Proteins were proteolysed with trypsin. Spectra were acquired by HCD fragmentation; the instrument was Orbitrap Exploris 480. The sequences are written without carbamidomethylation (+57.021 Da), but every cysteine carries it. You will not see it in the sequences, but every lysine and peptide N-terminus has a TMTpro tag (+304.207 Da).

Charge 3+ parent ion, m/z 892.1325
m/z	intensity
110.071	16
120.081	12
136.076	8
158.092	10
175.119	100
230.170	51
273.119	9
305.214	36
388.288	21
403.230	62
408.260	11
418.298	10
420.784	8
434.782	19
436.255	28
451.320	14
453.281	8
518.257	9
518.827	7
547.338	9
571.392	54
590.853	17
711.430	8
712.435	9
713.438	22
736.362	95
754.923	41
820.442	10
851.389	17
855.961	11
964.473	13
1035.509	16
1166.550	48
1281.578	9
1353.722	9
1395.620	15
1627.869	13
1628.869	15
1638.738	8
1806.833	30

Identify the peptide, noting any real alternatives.
MKPAGSVNDMALDAFDLDR - very high, 99%

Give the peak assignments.
y1	175.119
y6	736.362
y3	403.230
y10	1166.550
b9^2	754.923
whole tag	305.214
y17	1806.833
b1	436.255
b2^2	434.782
b6^2	590.853
y7	851.389
y9	1035.509
y12	1395.620
y8	964.473
imm. F	120.081
b11^2	855.961
a1	408.260
b10^2	820.442
y1-NH3	158.092
b5^2	547.338
y11	1281.578
y2-NH3	273.119
y4	518.257
y15	1638.738
b4^2	518.827

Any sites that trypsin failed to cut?
None were missed.

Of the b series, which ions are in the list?
b1, b2, b4, b5, b6, b9, b10 and b11.

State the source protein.
Ena/VASP-like protein (EVL, Q9UI08), residues 364 to 382.

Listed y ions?
y1, y3, y4, y6, y7, y8, y9, y10, y11, y12, y15 and y17.